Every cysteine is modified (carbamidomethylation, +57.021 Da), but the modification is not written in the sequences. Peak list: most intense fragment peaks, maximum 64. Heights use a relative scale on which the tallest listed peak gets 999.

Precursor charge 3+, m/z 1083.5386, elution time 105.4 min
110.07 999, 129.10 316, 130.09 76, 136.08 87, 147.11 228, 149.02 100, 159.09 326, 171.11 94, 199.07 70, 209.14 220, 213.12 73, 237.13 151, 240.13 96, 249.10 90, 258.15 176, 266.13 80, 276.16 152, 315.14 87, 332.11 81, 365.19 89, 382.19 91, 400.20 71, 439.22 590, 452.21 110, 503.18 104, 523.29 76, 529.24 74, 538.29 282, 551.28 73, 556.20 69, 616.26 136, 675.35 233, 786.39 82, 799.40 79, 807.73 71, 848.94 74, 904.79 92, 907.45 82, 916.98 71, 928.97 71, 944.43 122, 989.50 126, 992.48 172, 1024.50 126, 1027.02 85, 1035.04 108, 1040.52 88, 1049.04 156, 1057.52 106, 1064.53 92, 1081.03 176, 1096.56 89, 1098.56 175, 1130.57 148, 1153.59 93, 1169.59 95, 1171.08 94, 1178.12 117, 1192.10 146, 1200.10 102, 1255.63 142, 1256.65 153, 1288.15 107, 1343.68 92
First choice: LGGGSEDAKEIM(ox)QHRFFAGIVWQHVYEK (prob. 0.90)
Modified residues: oxidation on M12
Calculated monoisotopic mass: 3247.5873 Da
Error: +2.1 ppm
Protein: RAC-alpha serine/threonine-protein kinase (AKT1, P31749)
Order not shown by the fragments: L1-G2, G3-D7, A8-E10, M12-G19, W22-Q23
Marked peaks: [(110.07, "H immonium"), (129.10, "y1-H2O"), (130.09, "y1-NH3"), (136.08, "Y immonium"), (147.11, "y1"), (159.09, "W immonium"), (171.11, "b2"), (209.14, "HV-CO internal"), (237.13, "HV internal"), (258.15, "y2-H2O"), (266.13, "QH internal"), (276.16, "y2"), (315.14, "WQ internal"), (332.11, "SED internal"), (365.19, "QHV internal"), (400.20, "HVY internal"), (439.22, "y3"), (452.21, "WQH internal"), (529.24, "HVYE internal"), (538.29, "y4"), (551.28, "VWQH internal"), (616.26, "b7"), (675.35, "y5"), (786.39, "y6-NH3"), (944.43, "b10"), (989.50, "y7"), (1024.50, "b19^2"), (1057.52, "b11"), (1081.03, "b20^2"), (1096.56, "y17^2"), (1130.57, "b21^2")]

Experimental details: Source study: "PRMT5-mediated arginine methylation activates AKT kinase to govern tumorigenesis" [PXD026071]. This one is from Homo sapiens. The study asks whether arginine methylation directly regulates AKT kinase activity and identifies PRMT5-mediated symmetric dimethylation of AKT1 at R391. For mass spectrometry, HA-AKT1 was expressed in HEK293T cells, immunoprecipitated, gel-purified and digested to map the methylation site. Sample conditions: strain: HEK293T; material: cells; genotype: HA-AKT1 overexpression; time: 48 h post transfection; extract: HA immunoprecipitation, AKT1 gel band. The digesting enzyme was trypsin. Instrument used: Orbitrap Fusion Lumos. Fragmentation used: HCD.